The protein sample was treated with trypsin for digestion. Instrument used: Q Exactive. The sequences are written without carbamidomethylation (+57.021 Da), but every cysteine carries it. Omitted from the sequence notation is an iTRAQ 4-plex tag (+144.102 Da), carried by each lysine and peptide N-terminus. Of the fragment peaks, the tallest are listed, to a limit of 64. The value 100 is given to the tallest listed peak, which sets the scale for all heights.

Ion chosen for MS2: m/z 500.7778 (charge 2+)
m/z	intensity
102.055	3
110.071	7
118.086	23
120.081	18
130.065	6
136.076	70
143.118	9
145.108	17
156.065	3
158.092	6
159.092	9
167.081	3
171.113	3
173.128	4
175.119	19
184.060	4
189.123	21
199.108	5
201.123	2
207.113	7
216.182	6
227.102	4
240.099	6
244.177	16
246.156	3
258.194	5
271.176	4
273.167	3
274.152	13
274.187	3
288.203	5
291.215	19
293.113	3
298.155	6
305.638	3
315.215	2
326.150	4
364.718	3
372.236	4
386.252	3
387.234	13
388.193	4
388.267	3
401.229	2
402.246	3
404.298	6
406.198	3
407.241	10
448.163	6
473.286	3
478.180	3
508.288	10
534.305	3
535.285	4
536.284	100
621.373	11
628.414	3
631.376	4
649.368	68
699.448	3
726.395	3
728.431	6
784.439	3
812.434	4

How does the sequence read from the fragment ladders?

Since the precursor at m/z 500.7778 has charge 2+, its neutral mass is 999.541 Da.

b series (read from the N-terminus; start 1.007, a proton):
b1 244.177: +243.170 = V with the terminal +144.10
b2 407.241: +163.064 = Y
b3 536.284: +129.043 = E
b4 649.368: +113.084 = L/I
b5 812.434: +163.066 = Y
What remains between the final b ion and the whole peptide (MH+, less water)? 170.10 = a gap that may be A + V, or G + L/I (this step gives no order)

Combined: VYELY<170.10>. These steps give only the mass of each gap. L = Leu or Ile.

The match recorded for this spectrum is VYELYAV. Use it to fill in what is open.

The gap of 170.10 is AV, calculated 170.106.
The peptide's calculated mass is 999.540 Da.

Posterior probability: 0.98
Fragment assignments: 102.055 = imm(E), 118.086 = y1+, 136.076 = imm(Y), 145.108 = tag ion, 171.113 = y2-H2O+, 189.123 = y2+, 216.182 = a1+, 244.177 = b1+, 293.113 = internal YE, 406.198 = internal YEL, 407.241 = b2+, 508.288 = a3+, 536.284 = b3+, 621.373 = a4+, 649.368 = b4+, 784.439 = a5+, 812.434 = b5+